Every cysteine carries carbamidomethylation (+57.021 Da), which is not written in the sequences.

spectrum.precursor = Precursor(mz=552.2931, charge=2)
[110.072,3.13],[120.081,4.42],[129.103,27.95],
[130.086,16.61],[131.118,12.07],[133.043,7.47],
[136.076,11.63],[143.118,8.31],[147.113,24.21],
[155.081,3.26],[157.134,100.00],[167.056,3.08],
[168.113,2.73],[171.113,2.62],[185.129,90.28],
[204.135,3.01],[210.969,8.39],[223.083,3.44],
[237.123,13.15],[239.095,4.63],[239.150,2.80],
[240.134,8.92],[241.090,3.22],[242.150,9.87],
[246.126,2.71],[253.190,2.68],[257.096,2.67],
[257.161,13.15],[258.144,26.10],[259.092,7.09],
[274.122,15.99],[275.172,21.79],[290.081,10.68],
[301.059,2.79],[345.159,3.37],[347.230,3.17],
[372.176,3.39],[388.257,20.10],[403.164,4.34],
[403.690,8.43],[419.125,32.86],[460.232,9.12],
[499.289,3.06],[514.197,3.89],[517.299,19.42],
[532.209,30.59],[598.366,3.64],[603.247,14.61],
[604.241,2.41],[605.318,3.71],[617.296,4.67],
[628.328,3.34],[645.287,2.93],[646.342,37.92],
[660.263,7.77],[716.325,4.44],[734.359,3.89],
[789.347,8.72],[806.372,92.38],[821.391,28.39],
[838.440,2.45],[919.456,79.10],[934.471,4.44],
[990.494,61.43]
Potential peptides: {"IALCEEIQK": "99%"}
Molecular formula: C47H82N12O16S
Theoretical neutral mass: 1102.5692 Da
Precursor mass error: +2.2 ppm
Explained intensity: 80%
Bonds covered: 8 of 8
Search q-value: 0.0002
From protein: Pyridoxal phosphate homeostasis protein (CD630_26230, Q182V8)
Residues: 105-113
Organism: Clostridioides difficile
Peak assignments:
y1-H2O	129.103
y1-NH3	130.086
imm(C(cam))	133.043
y1	147.113
a2	157.134
b2	185.129
int IQ	242.150
int LC-CO	246.126
y2-H2O	257.161
y2-NH3	258.144
int EE	259.092
int LC	274.122
y2	275.172
int CE	290.081
int ALC	345.159
int EEI	372.176
y3	388.257
int LCE	403.164
y6 2+	403.690
int CEE	419.125
y7 2+	460.232
y4-H2O	499.289
y4	517.299
int LCEE	532.209
y5-H2O	628.328
y5	646.342
b6	716.325
y6-NH3	789.347
y6	806.372
y7	919.456
y8	990.494

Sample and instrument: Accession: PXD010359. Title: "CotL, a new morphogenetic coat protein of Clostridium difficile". The sample comes from Clostridioides difficile 630. The sample: strain: 630; material: spores; extract: total spore proteins, urea 8 M. Cleaved with trypsin. Instrument: Q Exactive HF, HCD.